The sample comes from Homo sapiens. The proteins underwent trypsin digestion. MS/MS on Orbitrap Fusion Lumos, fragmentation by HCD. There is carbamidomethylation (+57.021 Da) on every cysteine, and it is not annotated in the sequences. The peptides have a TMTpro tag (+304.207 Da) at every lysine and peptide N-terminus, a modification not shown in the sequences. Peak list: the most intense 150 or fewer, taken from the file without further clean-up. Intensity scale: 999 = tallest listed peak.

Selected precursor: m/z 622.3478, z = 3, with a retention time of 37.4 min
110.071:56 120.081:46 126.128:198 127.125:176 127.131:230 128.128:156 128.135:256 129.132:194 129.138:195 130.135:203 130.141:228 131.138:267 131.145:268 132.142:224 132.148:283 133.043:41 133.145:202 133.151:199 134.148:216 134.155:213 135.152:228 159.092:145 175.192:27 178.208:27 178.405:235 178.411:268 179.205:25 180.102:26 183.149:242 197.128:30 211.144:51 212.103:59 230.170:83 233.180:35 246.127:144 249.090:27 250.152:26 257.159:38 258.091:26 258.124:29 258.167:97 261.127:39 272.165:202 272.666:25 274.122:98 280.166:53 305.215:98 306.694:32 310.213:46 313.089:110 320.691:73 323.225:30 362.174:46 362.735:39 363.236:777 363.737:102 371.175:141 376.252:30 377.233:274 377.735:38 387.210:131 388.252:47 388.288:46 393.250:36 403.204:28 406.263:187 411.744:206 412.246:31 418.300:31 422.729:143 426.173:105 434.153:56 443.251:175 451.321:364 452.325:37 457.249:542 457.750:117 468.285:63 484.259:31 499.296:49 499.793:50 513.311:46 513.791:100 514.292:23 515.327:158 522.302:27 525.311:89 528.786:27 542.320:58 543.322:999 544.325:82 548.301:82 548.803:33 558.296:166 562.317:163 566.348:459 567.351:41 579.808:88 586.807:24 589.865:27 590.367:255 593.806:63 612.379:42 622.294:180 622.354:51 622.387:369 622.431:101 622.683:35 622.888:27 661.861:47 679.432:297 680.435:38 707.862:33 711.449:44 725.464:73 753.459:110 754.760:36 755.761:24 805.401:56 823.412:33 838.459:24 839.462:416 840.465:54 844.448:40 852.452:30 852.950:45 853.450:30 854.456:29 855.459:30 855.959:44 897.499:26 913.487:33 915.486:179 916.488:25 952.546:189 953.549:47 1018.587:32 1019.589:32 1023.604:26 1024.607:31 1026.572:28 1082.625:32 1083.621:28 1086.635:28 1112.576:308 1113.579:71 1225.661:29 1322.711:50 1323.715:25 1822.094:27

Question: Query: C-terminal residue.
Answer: Lysine, i.e. K.

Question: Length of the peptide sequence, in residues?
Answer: It has 10 residues.

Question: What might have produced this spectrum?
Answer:
#1 THPICLCLDK: very high

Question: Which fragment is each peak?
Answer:
  543.322 b2+
  457.249 b5++
  566.348 y2+
  839.462 y4+
  451.321 y1+
  1112.576 y6+
  679.432 y3+
  132.148 tag reporter
  377.233 b4++
  131.145 tag reporter
  131.138 tag reporter
  128.135 tag reporter
  183.149 internal PI-CO
  127.131 tag reporter
  135.152 tag reporter
  130.141 tag reporter
  132.142 tag reporter
  134.148 tag reporter
  134.155 tag reporter
  130.135 tag reporter
  133.145 tag reporter
  272.165 b2++
  133.151 tag reporter
  126.128 tag reporter
  129.138 tag reporter
  129.132 tag reporter
  952.546 y5+
  406.263 b1+
  127.125 tag reporter
  515.327 a2+
  128.128 tag reporter
  246.127 internal IC-CO
  371.175 internal PIC
  387.210 internal ICL
  457.750 b5++ 13C
  753.459 b4+
  513.791 b6++
  305.215 whole tag
  274.122 internal IC
  525.311 b2-H2O+
  544.325 b2+ 13C
  320.691 b3++
  725.464 a4+
  1113.579 y6+ 13C
  593.806 b7++
  110.071 immonium H
  434.153 internal CLC
  840.465 y4+ 13C
  211.144 internal PI
  1322.711 y8+
  661.861 y8++
  953.549 y5+ 13C
  612.379 a3+
  567.351 y2+ 13C
  133.043 immonium C(cam)
  377.735 b4++ 13C
  680.435 y3+ 13C
  452.325 y1+ 13C
  913.487 b5+
  707.862 b9++
  484.259 internal PICL
  1225.661 y7+
  1026.572 b6+
  1323.715 y8+ 13C
  272.666 b2++ 13C
  514.292 b6++ 13C